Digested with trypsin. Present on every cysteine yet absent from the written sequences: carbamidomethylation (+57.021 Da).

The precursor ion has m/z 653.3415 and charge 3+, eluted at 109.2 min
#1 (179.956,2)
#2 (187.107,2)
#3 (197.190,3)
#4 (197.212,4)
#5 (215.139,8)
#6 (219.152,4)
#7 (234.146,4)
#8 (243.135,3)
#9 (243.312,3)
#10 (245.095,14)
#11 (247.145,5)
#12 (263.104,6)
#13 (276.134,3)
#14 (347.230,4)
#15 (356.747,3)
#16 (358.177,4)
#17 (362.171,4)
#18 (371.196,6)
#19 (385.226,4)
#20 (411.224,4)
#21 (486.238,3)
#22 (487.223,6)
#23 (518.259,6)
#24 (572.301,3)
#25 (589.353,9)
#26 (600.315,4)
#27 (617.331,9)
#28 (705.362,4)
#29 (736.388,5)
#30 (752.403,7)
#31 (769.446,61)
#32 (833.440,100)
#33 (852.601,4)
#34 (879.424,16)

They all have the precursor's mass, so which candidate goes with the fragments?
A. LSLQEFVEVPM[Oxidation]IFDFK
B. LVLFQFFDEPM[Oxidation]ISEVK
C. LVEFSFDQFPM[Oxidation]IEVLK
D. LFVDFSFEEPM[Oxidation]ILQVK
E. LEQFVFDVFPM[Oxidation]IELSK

Result: E, LEQFVFDVFPM[Oxidation]IELSK.

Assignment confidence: fairly high
Marked peaks:
833.440	y7+
769.446	y7-CH4SO+
879.424	b7+
245.095	internal PM[Oxidation]
589.353	y5+
617.331	b5+
215.139	a2+
518.259	b4+
371.196	b3+
263.104	internal FD
487.223	internal PM[Oxidation]IE
247.145	internal FV
736.388	y6+
347.230	y3+
362.171	internal VFD
234.146	y2+
358.177	internal PM[Oxidation]I
243.135	b2+
276.134	internal QF